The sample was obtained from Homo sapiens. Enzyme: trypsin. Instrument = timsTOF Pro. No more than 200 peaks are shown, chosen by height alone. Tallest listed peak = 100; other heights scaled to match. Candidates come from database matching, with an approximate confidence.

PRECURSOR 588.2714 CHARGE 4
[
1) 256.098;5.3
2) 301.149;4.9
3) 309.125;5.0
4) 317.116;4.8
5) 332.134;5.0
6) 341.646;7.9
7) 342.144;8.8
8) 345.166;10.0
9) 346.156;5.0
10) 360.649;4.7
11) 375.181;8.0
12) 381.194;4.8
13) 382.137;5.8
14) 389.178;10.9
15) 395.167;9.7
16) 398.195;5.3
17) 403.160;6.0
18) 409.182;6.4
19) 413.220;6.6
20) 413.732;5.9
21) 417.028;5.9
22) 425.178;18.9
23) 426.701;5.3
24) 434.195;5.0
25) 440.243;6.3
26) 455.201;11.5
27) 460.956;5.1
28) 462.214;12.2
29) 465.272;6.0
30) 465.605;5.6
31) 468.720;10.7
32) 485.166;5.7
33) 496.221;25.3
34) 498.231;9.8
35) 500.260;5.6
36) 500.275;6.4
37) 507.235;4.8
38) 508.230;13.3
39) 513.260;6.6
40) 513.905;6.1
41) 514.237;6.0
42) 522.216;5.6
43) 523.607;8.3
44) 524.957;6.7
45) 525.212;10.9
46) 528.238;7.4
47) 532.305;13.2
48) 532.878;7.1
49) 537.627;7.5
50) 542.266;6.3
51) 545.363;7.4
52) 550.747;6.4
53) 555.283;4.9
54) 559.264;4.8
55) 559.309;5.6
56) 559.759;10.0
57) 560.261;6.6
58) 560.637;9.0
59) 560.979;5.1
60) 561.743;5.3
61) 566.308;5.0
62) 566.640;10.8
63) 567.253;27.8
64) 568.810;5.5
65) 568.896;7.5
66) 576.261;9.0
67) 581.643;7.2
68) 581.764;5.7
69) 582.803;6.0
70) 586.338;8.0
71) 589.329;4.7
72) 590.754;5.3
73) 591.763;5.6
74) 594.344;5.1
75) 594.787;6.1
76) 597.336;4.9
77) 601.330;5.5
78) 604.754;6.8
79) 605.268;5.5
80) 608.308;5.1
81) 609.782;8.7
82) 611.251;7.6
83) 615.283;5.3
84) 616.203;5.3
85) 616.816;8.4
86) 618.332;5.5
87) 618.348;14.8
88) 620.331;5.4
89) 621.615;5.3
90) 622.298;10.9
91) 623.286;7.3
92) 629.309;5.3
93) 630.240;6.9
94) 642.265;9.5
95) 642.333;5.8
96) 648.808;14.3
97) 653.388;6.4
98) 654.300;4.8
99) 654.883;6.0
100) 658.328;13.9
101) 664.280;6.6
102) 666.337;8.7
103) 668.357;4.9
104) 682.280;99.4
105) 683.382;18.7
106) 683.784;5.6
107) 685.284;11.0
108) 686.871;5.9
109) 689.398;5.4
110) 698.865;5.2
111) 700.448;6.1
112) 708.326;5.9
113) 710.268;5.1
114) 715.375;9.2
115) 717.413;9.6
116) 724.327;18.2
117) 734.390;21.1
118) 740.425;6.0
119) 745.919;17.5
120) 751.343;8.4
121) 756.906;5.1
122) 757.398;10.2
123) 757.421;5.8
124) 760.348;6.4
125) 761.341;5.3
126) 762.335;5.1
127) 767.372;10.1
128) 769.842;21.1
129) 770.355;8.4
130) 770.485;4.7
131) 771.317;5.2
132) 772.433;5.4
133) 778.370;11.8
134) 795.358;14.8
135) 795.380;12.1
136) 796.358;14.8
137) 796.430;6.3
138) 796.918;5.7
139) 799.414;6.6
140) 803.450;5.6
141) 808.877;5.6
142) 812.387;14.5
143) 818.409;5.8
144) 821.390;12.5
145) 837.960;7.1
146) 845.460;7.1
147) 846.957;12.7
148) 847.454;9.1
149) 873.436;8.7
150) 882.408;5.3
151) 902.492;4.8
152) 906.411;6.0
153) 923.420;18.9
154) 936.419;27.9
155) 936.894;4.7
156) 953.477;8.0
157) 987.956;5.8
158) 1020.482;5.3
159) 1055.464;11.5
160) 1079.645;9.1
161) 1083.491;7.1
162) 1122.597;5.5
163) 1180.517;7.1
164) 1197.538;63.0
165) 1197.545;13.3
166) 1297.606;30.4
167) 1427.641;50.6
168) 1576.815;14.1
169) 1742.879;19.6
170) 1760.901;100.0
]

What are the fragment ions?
{"658.328": "y5", "821.390": "y6", "936.419": "y7", "468.720": "y7++", "1083.491": "y8", "1197.538": "y9", "648.808": "y10++", "1427.641": "y11", "778.370": "y12++", "760.348": "y19+++", "425.178": "b4", "496.221": "b5", "567.253": "b6", "682.280": "b7", "341.646": "b7++", "795.358": "b8", "923.420": "b9", "462.214": "b9++", "757.398": "y6-CH4SO", "1180.517": "y9-NH3", "590.754": "y9-NH3++", "769.842": "y12-NH3++", "664.280": "b7-H2O", "389.178": "b8-H2O++", "906.411": "b9-NH3", "767.372": "a8", "395.167": "int. HAAD", "409.182": "int. EHAA", "796.358": "b8 13C"}

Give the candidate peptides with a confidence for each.
ASEHAADIQMVNFDYHQM[+15.9949]VK
Certainty: very high, 99%

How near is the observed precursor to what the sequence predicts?
theoretical_mz=588.2702; error=+2.0 ppm.

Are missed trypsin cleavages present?
None present.

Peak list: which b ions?
b4, b5, b6, b7, b8 and b9.